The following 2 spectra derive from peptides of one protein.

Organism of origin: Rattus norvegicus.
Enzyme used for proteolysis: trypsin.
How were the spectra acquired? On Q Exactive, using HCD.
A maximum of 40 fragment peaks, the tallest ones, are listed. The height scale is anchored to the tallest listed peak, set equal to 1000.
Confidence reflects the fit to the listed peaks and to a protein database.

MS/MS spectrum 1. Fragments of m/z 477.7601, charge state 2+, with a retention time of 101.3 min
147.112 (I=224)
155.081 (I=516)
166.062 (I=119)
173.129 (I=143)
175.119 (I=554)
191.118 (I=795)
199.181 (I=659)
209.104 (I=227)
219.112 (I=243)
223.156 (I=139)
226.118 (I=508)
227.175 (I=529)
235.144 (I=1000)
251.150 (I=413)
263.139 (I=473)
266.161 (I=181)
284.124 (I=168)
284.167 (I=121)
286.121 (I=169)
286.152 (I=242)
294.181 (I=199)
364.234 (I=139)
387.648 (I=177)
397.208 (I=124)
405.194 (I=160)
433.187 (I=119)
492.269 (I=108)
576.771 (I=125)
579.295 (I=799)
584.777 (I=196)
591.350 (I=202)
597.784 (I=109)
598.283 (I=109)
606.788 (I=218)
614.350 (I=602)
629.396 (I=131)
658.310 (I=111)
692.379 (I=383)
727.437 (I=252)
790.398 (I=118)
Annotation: a2 (235.144), y5 (579.295), b2 (263.139), y6 (692.379), y1 (147.112), y2 (294.181), int(PGM) (286.121), int(PGMF) (433.187), b7-H2O (790.398)
Possible identities: {"YVIPGMFK": "99%"}

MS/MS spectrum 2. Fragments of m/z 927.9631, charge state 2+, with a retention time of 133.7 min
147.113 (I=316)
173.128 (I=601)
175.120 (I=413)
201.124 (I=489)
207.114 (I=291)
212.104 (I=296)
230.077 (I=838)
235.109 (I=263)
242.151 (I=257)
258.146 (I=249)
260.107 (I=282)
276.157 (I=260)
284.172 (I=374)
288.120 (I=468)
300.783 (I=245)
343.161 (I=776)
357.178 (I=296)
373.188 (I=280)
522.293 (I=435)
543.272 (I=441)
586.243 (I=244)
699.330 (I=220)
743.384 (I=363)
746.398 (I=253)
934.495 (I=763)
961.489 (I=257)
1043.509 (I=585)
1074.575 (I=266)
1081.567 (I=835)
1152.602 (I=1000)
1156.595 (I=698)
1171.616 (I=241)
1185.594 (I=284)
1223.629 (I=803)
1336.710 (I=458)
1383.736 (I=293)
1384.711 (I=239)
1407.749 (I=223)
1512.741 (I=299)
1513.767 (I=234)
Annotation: b2 (230.077), b3 (343.161), y9 (1156.595), y8 (1043.509), y4 (543.272), y2 (284.172), y6 (743.384), y1 (147.113), y12 (1512.741), int(IEN) (357.178), y11 (1383.736), int(IMQ) (373.188), b5 (586.243), b6 (699.330)
Possible identities: {"NDIENILNWSIMQHK": "99%"}

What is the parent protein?
Cytoplasmic aconitate hydratase (Aco1, Q63270).

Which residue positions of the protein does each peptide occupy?
NDIENILNWSIMQHK (58-72), YVIPGMFK (603-610).

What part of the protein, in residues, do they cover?
3% of the sequence (23 out of 889 residues).